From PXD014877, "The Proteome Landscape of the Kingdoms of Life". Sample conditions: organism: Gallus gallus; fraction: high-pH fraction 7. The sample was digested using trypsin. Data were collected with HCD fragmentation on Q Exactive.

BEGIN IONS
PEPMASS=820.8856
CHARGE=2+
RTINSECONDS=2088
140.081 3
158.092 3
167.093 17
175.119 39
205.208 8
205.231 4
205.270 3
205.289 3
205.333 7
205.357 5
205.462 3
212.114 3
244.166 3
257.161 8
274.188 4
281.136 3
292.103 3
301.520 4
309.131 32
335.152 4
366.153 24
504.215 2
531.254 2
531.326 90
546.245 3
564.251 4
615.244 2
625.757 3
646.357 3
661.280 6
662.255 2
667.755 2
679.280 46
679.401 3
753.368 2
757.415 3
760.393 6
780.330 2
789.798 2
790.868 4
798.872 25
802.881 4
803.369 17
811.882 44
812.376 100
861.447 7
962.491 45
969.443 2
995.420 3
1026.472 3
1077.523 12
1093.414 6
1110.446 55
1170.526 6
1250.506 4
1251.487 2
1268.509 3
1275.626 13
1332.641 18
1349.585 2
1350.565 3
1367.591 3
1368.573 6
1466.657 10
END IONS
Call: H(cam)NGPTDTTNDGTVVR
Estimated confidence: 50%
Could also be: (cam)-HNGPTDTTNDGTVVR (20%)
The site of the modification is ambiguous.
Measured neutral mass: 1639.757 Da
Peaks accounted for for the leading candidate: 812.376 (precursor-NH3^2) | 531.326 (y5) | 1110.446 (b10) | 679.280 (b6) | 962.491 (y9) | 811.882 (precursor-H2O^2) | 175.119 (y1) | 309.131 (b2) | 366.153 (b3) | 1332.641 (y13) | 167.093 (a1) | 1275.626 (y12) | 1077.523 (y10) | 1466.657 (b14) | 257.161 (y2-NH3) | 861.447 (y8) | 1093.414 (b10-NH3) | 760.393 (y7) | 564.251 (b5) | 1250.506 (b12-H2O) | 274.188 (y2) | 646.357 (y6) | 1367.591 (b13) | 281.136 (a2) | 995.420 (b9) | 546.245 (b5-H2O) | 625.757 (b12-H2O^2) | 1268.509 (b12) | 158.092 (y1-NH3) | 1350.565 (b13-NH3) | 292.103 (b2-NH3) | 1349.585 (b13-H2O) | 780.330 (b7) | 662.255 (b6-NH3) | 1251.487 (b12-NH3)